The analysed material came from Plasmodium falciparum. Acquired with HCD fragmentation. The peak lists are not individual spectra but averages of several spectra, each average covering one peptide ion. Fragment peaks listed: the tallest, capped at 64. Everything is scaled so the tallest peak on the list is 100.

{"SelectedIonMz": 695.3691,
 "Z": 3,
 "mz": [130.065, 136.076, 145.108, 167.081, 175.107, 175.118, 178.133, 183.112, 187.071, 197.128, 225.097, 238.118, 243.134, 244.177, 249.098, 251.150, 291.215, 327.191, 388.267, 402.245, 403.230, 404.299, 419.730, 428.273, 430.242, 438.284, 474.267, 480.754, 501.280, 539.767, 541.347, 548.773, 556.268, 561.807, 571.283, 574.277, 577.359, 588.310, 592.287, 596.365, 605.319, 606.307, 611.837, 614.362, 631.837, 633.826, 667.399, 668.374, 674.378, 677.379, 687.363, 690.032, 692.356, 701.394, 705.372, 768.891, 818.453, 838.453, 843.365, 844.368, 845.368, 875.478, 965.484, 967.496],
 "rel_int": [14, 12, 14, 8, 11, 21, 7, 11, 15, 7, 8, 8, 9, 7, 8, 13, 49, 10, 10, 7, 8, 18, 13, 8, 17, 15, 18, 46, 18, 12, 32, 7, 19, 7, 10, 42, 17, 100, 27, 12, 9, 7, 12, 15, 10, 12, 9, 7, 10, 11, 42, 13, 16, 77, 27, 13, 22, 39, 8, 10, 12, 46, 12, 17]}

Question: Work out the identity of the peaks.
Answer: 175.118 -> y1 +R, 403.230 -> y3 +LD, 474.267 -> y4 +A, 588.310 -> y5 +N, 701.394 -> y6 +L, 838.453 -> y7 +H, 419.730 -> y7++, 967.496 -> y8 +E, 548.773 -> y9++ +E, 605.319 -> y10++ +L, 633.826 -> y11++ +G, 244.177 -> b1 +[+144.1021]-V, 592.287 -> b4 +C[+57.0215]ST, 705.372 -> b5 +L, 818.453 -> b6 +L, 875.478 -> b7 +G, 692.356 -> b11++, 571.283 -> y5-NH3, 539.767 -> y9-H2O++, 574.277 -> b4-H2O, 687.363 -> b5-H2O, 677.379 -> a5, 243.134 -> int. LE, 251.150 -> int. HL, 145.108 -> tag ion

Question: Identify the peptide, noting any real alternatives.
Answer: [+144.1021]-VC[+57.0215]STLLGLEEHLNALDR
Probability: 0.99

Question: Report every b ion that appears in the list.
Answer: b1, b4, b5, b6, b7 and b11.

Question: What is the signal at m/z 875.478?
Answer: m/z 875.478 = b7; the first 7 residues (VCSTLLG), charge 1+.

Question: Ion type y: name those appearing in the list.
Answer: y1, y3, y4, y5, y6, y7, y8, y9, y10 and y11.